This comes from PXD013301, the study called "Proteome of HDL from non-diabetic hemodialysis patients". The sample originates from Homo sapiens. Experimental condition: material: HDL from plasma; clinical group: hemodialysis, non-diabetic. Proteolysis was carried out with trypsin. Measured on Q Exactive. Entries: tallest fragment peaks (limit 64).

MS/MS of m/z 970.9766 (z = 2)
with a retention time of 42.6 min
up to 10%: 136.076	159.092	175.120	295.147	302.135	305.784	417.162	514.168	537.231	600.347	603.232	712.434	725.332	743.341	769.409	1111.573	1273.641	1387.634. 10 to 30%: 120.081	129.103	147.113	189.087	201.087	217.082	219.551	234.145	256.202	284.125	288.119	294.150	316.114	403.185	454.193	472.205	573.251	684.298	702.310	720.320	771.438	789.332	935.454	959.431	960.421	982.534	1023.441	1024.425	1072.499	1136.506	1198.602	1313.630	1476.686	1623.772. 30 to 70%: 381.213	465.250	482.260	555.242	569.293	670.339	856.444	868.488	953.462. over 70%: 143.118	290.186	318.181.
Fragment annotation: [(120.08, "immonium F"), (136.08, "immonium Y"), (143.12, "a_1"), (175.12, "y_1"), (288.12, "ASE internal"), (290.19, "a_2"), (318.18, "b_2"), (465.25, "b_3"), (725.33, "b_5-H2O"), (743.34, "b_5"), (771.44, "y_7"), (868.49, "y_8"), (982.53, "y_9"), (1111.57, "y_10"), (1198.60, "y_11"), (1313.63, "y_12"), (1476.69, "y_13"), (1623.77, "y_14")]
Best candidate: (+57.02)-IFFYDSENPPASEVLR, moderate, 65%